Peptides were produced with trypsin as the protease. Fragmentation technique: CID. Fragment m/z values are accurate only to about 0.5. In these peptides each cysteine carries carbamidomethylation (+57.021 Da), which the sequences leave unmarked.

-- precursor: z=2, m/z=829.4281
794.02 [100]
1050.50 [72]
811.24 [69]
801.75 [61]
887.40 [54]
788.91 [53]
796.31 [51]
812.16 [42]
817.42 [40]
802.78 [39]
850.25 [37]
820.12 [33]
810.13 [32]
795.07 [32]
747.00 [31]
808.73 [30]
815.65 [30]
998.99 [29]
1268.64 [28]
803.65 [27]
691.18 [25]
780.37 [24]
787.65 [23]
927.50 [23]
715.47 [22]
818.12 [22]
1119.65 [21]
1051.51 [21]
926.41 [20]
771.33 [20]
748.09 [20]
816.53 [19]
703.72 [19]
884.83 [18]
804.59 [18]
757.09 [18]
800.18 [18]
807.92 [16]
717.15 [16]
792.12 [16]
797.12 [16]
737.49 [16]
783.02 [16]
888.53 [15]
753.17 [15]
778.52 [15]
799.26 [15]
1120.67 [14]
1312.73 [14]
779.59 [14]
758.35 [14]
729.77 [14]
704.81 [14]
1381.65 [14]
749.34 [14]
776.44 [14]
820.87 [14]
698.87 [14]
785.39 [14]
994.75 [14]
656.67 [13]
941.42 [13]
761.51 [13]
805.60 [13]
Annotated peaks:
- y7, 715.47
- y9, 887.40
- y10, 1050.50
- y12, 1268.64
- y13, 1381.65
- b6, 771.33
- b8-NH3, 926.41
- precursor-H2O(2+), 820.12
- y9 13C, 888.53
- y10 13C, 1051.51
Likeliest peptide: YLLSMYGN(deam)ALGDLVK [50%]; else something else [50%]
Observed mass: 1656.842 Da